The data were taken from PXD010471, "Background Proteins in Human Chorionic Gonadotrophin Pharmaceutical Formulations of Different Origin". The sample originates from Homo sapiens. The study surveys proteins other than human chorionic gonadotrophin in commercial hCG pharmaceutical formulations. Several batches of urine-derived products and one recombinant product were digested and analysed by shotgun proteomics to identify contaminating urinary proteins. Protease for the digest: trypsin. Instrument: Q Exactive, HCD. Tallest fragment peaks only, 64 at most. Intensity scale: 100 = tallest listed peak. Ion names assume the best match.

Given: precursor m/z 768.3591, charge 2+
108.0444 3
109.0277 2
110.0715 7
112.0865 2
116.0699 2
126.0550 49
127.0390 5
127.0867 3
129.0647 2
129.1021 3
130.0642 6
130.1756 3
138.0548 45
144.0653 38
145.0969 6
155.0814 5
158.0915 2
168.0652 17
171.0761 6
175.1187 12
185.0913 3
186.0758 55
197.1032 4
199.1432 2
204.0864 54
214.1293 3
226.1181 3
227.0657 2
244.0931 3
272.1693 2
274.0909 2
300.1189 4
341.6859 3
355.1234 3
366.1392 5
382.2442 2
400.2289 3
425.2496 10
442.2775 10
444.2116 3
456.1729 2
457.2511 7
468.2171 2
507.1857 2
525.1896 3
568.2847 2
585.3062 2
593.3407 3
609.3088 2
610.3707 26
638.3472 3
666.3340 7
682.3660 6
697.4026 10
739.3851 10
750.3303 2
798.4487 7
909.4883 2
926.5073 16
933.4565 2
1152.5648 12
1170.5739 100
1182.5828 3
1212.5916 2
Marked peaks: 175.1187 [y1], 442.2775 [y4], 610.3707 [y6], 697.4026 [y7], 798.4487 [y8], 926.5073 [y9], 158.0915 [y1-NH3], 425.2496 [y4-NH3], 593.3407 [y6-NH3], 909.4883 [y9-NH3], 227.0657 [b2-H2O], 355.1234 [b3-H2O], 456.1729 [b4-H2O], 138.0548 [HexNAc fragment oxonium], 144.0653 [HexNAc fragment oxonium], 168.0652 [HexNAc-2H2O oxonium], 186.0758 [HexNAc-H2O oxonium], 204.0864 [HexNAc oxonium], 366.1392 [HexHexNAc oxonium], 1170.5739 [Y0], 127.0867 [PG-CO internal], 155.0814 [PG internal], 185.0913 [SP internal], 226.1181 [APG internal], 244.0931 [DQ internal], 112.0865 [imm R-NH3]
Best match: EDQTSPAPGLR with O-linked sugar of composition HexNAc1Hex1 (+365.132 Da) (unlocalised), 90%